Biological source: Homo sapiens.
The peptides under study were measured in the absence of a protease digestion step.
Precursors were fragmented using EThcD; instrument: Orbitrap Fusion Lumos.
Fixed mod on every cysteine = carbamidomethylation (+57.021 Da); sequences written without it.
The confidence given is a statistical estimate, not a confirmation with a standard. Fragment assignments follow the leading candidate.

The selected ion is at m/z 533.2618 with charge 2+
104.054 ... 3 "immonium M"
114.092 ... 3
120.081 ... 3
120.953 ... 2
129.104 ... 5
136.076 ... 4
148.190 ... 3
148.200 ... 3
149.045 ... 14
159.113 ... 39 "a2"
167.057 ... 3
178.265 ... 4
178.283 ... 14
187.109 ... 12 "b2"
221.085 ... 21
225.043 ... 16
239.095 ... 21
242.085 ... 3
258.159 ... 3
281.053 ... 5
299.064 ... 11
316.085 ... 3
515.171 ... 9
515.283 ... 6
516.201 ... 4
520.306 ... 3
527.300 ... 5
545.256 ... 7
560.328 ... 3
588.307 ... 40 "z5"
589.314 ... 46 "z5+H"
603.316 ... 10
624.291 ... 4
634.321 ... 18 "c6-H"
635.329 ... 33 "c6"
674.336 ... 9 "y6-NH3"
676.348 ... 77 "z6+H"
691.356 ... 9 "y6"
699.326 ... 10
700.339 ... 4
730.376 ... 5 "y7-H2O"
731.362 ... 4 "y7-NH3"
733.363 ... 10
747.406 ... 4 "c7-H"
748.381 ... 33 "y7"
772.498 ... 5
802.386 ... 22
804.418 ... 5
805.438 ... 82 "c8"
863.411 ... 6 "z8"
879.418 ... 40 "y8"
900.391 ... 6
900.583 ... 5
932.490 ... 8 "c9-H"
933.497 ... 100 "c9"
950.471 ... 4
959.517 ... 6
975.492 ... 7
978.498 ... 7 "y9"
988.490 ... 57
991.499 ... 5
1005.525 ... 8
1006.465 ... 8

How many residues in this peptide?
Its length is 10 residues.

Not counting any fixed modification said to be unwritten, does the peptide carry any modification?
None to report.

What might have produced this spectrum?
SVMGSRLGQM, almost certain, 99%

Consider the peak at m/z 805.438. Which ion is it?
The peak at m/z 805.438 is c8: the first 8 residues (SVMGSRLG), charge 1+.

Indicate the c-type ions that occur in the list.
c6, c8 and c9.

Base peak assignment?
The ion c9 accounts for m/z 933.497: the first 9 residues (SVMGSRLGQ), charge 1+.

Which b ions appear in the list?
b2.